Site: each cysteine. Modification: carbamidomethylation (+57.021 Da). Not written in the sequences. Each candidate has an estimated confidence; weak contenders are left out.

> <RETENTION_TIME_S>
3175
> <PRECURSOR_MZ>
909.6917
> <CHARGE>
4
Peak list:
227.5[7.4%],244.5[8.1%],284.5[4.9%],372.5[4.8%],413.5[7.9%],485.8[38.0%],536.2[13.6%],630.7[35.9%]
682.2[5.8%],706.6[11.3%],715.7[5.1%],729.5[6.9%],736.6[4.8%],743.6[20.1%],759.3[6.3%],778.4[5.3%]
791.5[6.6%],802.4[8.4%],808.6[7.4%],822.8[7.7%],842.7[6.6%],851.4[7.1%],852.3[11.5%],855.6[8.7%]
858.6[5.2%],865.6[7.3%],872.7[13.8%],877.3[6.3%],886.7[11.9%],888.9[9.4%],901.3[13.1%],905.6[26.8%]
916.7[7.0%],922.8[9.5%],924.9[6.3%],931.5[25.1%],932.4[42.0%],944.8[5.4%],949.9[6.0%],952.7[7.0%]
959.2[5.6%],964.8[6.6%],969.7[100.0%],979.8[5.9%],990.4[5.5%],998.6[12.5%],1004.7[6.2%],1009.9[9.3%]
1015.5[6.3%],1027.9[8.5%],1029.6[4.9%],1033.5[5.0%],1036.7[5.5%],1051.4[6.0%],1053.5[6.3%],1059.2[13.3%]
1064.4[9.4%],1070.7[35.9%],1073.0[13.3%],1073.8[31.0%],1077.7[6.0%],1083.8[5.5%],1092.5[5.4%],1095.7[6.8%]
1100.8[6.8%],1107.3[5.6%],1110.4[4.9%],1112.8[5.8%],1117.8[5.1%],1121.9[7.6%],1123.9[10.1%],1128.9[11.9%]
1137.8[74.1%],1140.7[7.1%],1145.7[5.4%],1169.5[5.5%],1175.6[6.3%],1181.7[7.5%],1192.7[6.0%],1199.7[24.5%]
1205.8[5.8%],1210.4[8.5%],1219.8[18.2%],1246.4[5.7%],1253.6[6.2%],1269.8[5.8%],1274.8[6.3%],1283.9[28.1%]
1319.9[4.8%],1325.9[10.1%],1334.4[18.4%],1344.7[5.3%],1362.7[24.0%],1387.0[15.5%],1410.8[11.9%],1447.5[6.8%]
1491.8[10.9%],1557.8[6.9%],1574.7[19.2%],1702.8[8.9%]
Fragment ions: 630.7 (y5) | 743.6 (y6) | 372.5 (y6²⁺) | 872.7 (y7) | 969.7 (y8) | 1070.7 (y9) | 536.2 (y9²⁺) | 1199.7 (y10) | 1362.7 (y11) | 682.2 (y11²⁺) | 1491.8 (y12) | 1246.4 (y20²⁺) | 1387.0 (y23²⁺) | 736.6 (b7) | 1145.7 (b11) | 931.5 (b17²⁺) | 1137.8 (b20²⁺) | 1283.9 (b22²⁺) | 1334.4 (b23²⁺) | 1447.5 (b25²⁺) | 855.6 (y7-NH3) | 952.7 (y8-NH3) | 1181.7 (y10-H2O) | 922.8 (b17-H2O²⁺) | 1064.4 (b19-H2O²⁺) | 1128.9 (b20-H2O²⁺) | 1210.4 (b21-H2O²⁺) | 1117.8 (a11) | 905.6 (parent-H2O⁴⁺)
Plausible peptides: {"SMTSNSQKPLASRVDVCPWEYETPELPKTER": "very strong, 99%"}
Modifications: only the fixed ones
Precursor error: -0.5 ppm
Intensity explained: 48%
Source protein: Metabotropic glycine receptor (GPR158, A0A6J0U8M7)
Taxon: Pogona vitticeps
Observed mass: 3634.738 Da
Order taken from the database: S1-Q7, P9-A11, S12-C17, P18-W19, P27-R31

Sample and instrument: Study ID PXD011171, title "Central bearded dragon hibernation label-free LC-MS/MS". Biological source: Pogona vitticeps. The study profiles transcriptome and proteome changes across the hibernation season in a reptile, the central bearded dragon. Brain, heart and skeletal muscle were taken from three male animals per time point; proteomics compared late hibernation with 2 months post-arousal using label-free quantification. Peptides were generated by digestion with trypsin. The instrument was Orbitrap Fusion Lumos. The fragment scans are low resolution (about ±0.5 m/z).